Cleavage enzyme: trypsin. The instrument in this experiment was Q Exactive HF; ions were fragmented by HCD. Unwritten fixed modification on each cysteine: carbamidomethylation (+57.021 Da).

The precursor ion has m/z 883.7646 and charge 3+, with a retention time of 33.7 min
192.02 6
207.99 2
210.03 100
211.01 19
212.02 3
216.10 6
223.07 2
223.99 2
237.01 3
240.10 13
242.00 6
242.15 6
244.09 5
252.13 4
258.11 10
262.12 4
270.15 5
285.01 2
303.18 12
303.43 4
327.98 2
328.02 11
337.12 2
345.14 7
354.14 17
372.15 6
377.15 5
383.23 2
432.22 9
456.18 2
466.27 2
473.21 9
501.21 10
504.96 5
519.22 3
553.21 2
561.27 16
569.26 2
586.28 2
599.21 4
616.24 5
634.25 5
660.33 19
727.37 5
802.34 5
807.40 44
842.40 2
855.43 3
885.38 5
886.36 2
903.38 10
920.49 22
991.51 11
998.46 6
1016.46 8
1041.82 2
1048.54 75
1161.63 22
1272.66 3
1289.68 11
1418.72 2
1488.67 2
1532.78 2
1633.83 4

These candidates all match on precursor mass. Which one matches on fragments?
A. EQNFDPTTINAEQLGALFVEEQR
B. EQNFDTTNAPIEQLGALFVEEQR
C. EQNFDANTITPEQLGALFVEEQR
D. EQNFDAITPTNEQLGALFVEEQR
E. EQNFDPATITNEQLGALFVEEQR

EQNFDPATITNEQLGALFVEEQR, option E. Matching b and y ions: 16 for A, 16 for B, 16 for C, 19 for D and 21 for E.

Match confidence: firm
Ions assigned:
TN internal	216.10
b2-H2O	240.10
QL internal	242.15
NE internal	244.09
PAT-H2O internal	252.13
b2	258.11
NF internal	262.12
PAT internal	270.15
y2	303.18
TNE internal	345.14
b3-H2O	354.14
b3	372.15
NFD internal	377.15
PATI internal	383.23
y3	432.22
b4-H2O	501.21
b4	519.22
y4	561.27
b5-H2O	616.24
b5	634.25
y5	660.33
b7	802.34
y6	807.40
b8-H2O	885.38
b8-NH3	886.36
b8	903.38
y7	920.49
y8	991.51
b9-H2O	998.46
b9	1016.46
y9	1048.54
y10	1161.63
y11-NH3	1272.66
y11	1289.68
y12	1418.72
b13	1488.67
y13	1532.78
y14	1633.83